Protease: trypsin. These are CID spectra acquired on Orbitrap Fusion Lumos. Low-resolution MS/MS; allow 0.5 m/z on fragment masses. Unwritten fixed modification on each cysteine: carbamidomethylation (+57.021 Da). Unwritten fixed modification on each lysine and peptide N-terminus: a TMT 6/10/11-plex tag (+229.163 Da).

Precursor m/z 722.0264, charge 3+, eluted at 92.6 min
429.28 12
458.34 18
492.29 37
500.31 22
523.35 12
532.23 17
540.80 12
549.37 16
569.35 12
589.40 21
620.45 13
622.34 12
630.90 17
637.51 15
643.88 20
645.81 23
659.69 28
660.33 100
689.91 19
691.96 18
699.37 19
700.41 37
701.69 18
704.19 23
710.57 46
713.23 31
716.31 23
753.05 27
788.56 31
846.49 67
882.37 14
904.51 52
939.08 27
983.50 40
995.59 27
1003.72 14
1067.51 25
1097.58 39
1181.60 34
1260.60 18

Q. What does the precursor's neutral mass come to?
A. The expression (m/z − 1.00728) × 3 evaluates to 2163.057 Da.

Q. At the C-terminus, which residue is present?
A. R (arginine).

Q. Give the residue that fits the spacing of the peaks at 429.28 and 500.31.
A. The gap comes to 71.03. The residue that fits is alanine (A), residue mass 71.04.

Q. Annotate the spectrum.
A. {"429.28": "b2", "458.34": "y4", "492.29": "y8^2+", "500.31": "b3", "549.37": "y9^2+", "589.40": "y5", "630.90": "y10^2+", "659.69": "b9^2+", "660.33": "b4", "699.37": "y6-H2O", "700.41": "y6-NH3", "704.19": "y11^2+", "716.31": "prec-H2O^3+", "753.05": "y12^2+", "788.56": "b11^2+", "846.49": "y7", "882.37": "b13^2+", "904.51": "b6", "939.08": "b14^2+", "983.50": "y8", "995.59": "b15^2+", "1067.51": "b7", "1097.58": "y9", "1181.60": "b8", "1260.60": "y10"}

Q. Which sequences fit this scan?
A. QAACPFYNHEQMGLLR
Confidence: confident, 99%

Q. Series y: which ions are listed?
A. y4, y5, y7, y8, y9, y10, y11 and y12.

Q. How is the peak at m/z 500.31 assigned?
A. Identity of m/z 500.31: b3 - the first 3 residues (QAA), charge 1+.

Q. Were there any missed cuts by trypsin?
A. No.

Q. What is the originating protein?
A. ATP-dependent DNA helicase DDX11 (DDX11, Q96FC9), residues 312 to 327 (other genes whose proteins hold it: 2).